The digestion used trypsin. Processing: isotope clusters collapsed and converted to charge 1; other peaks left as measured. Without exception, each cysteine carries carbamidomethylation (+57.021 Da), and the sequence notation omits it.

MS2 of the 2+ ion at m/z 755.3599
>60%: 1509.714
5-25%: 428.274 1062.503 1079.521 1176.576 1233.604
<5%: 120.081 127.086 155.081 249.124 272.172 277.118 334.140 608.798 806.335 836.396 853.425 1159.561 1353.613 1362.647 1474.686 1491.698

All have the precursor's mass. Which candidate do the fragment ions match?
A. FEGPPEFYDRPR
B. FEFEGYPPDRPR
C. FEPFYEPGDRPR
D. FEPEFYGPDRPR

A: FEGPPEFYDRPR. Matches (b and y ions) = 9 for A, 5 for B, 5 for C and 5 for D.

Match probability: 99%
Ions assigned:
  1509.714 prec
  1233.604 y10
  428.274 y3
  1062.503 y8-NH3
  1176.576 y9
  1079.521 y8
  1159.561 y9-NH3
  272.172 y2
  120.081 Imm-F
  127.086 internal-GP-CO
  249.124 a2
  853.425 y6
  277.118 b2
  155.081 internal-GP
  836.396 y6-NH3
  334.140 b3
  608.798 y10-NH3^2+
  1362.647 y11